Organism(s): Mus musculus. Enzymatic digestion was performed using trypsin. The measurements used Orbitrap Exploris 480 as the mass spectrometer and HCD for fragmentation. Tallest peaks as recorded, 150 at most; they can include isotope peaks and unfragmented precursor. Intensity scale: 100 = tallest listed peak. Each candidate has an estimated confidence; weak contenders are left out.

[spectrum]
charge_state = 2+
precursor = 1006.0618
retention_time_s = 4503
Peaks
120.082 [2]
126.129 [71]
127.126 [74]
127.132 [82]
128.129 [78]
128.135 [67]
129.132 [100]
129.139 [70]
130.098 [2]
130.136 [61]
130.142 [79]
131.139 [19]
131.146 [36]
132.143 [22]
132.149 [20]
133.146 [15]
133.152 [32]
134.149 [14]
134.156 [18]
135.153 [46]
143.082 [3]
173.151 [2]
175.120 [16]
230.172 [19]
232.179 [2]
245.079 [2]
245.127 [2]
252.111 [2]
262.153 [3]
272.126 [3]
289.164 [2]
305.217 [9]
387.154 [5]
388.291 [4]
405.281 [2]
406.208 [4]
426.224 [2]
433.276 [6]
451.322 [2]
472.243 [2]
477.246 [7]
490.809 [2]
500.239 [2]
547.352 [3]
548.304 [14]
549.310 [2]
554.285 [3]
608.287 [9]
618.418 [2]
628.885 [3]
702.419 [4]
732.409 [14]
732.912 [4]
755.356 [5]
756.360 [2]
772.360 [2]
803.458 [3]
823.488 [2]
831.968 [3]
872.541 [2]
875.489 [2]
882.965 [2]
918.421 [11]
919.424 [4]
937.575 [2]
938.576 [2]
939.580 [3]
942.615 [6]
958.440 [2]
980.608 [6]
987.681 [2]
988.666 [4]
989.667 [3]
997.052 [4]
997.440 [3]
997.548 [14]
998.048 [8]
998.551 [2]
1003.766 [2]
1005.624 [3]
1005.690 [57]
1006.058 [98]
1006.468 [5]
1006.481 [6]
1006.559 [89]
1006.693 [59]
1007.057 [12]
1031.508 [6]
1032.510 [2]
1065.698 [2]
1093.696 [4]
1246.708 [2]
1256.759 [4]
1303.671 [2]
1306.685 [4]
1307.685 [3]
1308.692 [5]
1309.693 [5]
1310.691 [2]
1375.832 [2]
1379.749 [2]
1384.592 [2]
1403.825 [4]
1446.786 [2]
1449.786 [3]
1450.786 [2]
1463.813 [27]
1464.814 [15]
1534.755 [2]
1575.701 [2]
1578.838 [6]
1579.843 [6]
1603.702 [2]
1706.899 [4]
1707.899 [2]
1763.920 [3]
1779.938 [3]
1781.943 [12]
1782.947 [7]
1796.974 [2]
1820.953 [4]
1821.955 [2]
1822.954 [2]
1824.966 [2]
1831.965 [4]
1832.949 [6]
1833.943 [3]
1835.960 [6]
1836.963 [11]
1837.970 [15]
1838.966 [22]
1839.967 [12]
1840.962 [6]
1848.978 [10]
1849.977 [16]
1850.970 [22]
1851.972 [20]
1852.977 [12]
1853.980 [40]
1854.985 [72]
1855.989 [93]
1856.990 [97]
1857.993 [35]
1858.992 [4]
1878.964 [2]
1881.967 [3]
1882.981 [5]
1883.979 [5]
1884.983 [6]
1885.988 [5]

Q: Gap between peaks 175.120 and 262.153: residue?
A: The gap equals 87.033 and corresponds to serine (S), which has a residue mass of 87.032.

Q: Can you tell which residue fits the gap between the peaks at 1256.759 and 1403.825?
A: The step is 147.066; phenylalanine (F) has residue mass 147.068 and matches it.

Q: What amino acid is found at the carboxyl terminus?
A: Arginine (R).

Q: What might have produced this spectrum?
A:
- [+304.2071]-QDK[+304.2071]IYFMAGSSR: 99%

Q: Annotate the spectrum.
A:
* 120.08 = immonium F
* 126.13 = reporter
* 127.13 = reporter
* 127.13 = reporter
* 128.13 = reporter
* 128.14 = reporter
* 129.13 = reporter
* 129.14 = reporter
* 130.14 = reporter
* 130.14 = reporter
* 131.14 = reporter
* 131.15 = reporter
* 132.14 = reporter
* 132.15 = reporter
* 133.15 = reporter
* 133.15 = reporter
* 134.15 = reporter
* 134.16 = reporter
* 135.15 = reporter
* 175.12 = y1
* 245.13 = y2-NH3
* 262.15 = y2
* 305.22 = intact tag
* 405.28 = a1
* 406.21 = y4
* 433.28 = b1
* 477.25 = y5
* 548.30 = b2
* 549.31 = b2 isotope
* 608.29 = y6
* 702.42 = b6 2+
* 732.41 = y10 2+
* 732.91 = y10 2+ isotope
* 755.36 = y7
* 756.36 = y7 isotope
* 803.46 = b8 2+
* 831.97 = b9 2+
* 875.49 = b10 2+
* 918.42 = y8
* 919.42 = y8 isotope
* 980.61 = b3
* 997.05 = precursor-H2O 2+
* 997.55 = precursor-NH3 2+
* 998.05 = precursor-NH3 2+ isotope
* 998.55 = precursor-NH3 2+ 2nd isotope
* 1006.06 = precursor 2+
* 1006.56 = precursor 2+ isotope
* 1007.06 = precursor 2+ 2nd isotope
* 1031.51 = y9
* 1032.51 = y9 isotope
* 1065.70 = a4
* 1093.70 = b4
* 1256.76 = b5
* 1375.83 = a6
* 1403.83 = b6
* 1446.79 = y10-NH3
* 1463.81 = y10
* 1464.81 = y10 isotope
* 1578.84 = y11
* 1579.84 = y11 isotope

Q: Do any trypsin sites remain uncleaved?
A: The enzyme failed to cut after K3, giving a count of 1.

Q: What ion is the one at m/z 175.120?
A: The signal at m/z 175.120 corresponds to y1, namely the last residue (R), charge 1+.

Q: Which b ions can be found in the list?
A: b1, b2, b3, b4, b5, b6, b8, b9 and b10.